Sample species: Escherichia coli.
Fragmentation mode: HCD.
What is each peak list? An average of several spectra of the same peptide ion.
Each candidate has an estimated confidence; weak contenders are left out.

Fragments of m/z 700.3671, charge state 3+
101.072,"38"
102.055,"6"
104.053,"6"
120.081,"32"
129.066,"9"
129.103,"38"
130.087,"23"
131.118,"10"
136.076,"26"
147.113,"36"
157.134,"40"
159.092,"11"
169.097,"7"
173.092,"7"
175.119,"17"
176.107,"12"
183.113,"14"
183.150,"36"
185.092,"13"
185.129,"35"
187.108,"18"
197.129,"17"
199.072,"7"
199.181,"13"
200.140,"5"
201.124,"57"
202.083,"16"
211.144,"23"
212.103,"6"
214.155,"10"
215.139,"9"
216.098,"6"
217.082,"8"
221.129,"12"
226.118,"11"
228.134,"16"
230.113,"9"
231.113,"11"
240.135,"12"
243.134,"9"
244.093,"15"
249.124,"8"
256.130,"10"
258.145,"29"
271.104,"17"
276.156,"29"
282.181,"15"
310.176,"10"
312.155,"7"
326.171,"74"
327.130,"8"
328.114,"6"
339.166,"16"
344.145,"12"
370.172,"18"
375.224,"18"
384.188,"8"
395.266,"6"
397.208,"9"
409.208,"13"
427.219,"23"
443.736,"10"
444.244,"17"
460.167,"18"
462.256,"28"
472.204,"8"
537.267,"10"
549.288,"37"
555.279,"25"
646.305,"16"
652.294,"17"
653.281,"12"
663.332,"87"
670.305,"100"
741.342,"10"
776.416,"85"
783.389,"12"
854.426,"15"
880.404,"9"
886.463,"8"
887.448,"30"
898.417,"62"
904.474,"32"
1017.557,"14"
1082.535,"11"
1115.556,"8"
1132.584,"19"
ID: IAPLDTQDIDLQINSSVEK (99%)
PTMs: none
Elemental formula: C90H151N23O34
Monoisotopic mass: 2098.0794 Da
Matched intensity: 57%
Cleavages seen: 14 of 18
From protein: Citrate lyase acyl carrier protein (citD, P69330)
Residues: 21-39
Protein's organism: Escherichia coli
Matched peaks: Q immonium at 101.072, E immonium at 102.055, y1-H2O at 129.103, y1-NH3 at 130.087, y1 at 147.113, a2 at 157.134, b2 at 185.129, y2-H2O at 258.145, y2 at 276.156, b3 at 282.181, internal PLD at 326.171, internal DID at 344.145, y3 at 375.224, b4 at 395.266, internal APLD at 397.208, internal PLDT at 427.219, y8-H2O++ at 443.736, y4-H2O at 444.244, internal DTQD at 460.167, y4 at 462.256, internal QDID at 472.204, y5 at 549.288, internal PLDTQ at 555.279, y6-NH3 at 646.305, y6 at 663.332, internal PLDTQD at 670.305, y7 at 776.416, b8 at 854.426, y8-H2O at 886.463, y8-NH3 at 887.448, y8 at 904.474, y9 at 1017.557, b10 at 1082.535, y10-NH3 at 1115.556, y10 at 1132.584